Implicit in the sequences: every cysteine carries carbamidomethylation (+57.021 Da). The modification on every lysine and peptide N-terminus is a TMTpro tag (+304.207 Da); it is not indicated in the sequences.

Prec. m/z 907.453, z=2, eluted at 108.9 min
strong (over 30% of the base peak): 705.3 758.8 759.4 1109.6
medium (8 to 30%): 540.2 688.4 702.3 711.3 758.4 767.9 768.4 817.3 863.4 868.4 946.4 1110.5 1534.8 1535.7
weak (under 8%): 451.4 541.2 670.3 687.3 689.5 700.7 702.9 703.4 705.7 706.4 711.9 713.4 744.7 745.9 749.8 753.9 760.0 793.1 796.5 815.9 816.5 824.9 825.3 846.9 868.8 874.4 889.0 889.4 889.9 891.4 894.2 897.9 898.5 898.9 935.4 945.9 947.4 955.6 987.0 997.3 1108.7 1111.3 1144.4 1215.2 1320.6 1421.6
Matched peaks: b3 (670.3); y6-H2O (687.3); y6-NH3 (688.4); y6-NH3 isotope (689.5); y6 (705.3); b4 (817.3); y7 (868.4); p-H2O++ (898.5); b5 (946.4); b5 isotope (947.4); y8 (997.3); b6 (1109.6); b6 isotope (1110.5); y9 (1144.4); b8 (1320.6); b9 (1421.6); b10 (1534.8); b10 isotope (1535.7)
Peptide candidates:
- YTTFEYPNTINF (confidence 99%)
Modifications: only the fixed ones
Elemental formula: C80[13C]7H121N15[15N]2O25
Theoretical neutral mass: 1812.8895 Da
Precursor neutral mass: 1812.891 Da
Specificity: one end was not made by the enzyme
Residues the ladder does not order: Y1-T3, P7-N8, N11-F12

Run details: This sample is of Macaca mulatta origin. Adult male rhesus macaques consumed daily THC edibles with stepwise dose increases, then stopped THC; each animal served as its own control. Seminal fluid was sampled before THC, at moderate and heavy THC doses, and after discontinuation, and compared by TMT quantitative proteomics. Conditions of this sample: run type: fraction series; material: seminal fluid; mixed conditions: pre-THC, moderate THC, heavy THC and post-discontinuation samples plus pooled reference. Protease: trypsin. The spectra were recorded on Orbitrap Fusion. Fragment tolerance: 0.5 m/z.